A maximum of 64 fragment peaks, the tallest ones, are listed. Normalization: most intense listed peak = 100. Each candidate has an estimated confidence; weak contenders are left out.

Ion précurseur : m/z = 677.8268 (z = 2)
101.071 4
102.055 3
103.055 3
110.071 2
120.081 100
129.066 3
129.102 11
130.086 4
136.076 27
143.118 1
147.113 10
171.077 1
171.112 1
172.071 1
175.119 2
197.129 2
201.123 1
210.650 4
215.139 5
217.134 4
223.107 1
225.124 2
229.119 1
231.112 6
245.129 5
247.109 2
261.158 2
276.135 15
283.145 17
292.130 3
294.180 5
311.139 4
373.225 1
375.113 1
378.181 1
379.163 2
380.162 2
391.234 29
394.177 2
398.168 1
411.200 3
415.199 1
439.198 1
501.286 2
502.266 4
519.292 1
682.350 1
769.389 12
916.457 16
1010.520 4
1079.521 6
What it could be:
#1 GAFYFSYQPFK: 0.99
Molecular formula: C69H87N13O16 | Calculated monoisotopic mass: 1353.6394 Da | Share of listed intensity explained: 84% | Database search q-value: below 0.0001 | Protein's organism: Bacillus subtilis
Peaks accounted for: 101.07: a2, 120.08: F immonium, 129.07: b2, 129.10: y1-18, 130.09: y1-17, 136.08: Y immonium, 147.11: y1, 217.13: PF-28 internal, 245.13: PF internal, 276.14: b3, 283.15: FY-28 internal, 292.13: YQ internal, 294.18: y2, 311.14: FY internal, 373.23: y3-18, 379.16: SYQ internal, 391.23: y3, 411.20: a4, 439.20: b4, 502.27: y4-17, 519.29: y4, 682.35: y5, 769.39: y6, 916.46: y7, 1079.52: y8

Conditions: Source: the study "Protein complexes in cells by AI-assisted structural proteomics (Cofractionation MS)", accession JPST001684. The sample was prepared from Bacillus subtilis subsp. subtilis str. 168. Recorded for this sample: strain: 168. Protein cleavage by trypsin. Data were collected on Q Exactive.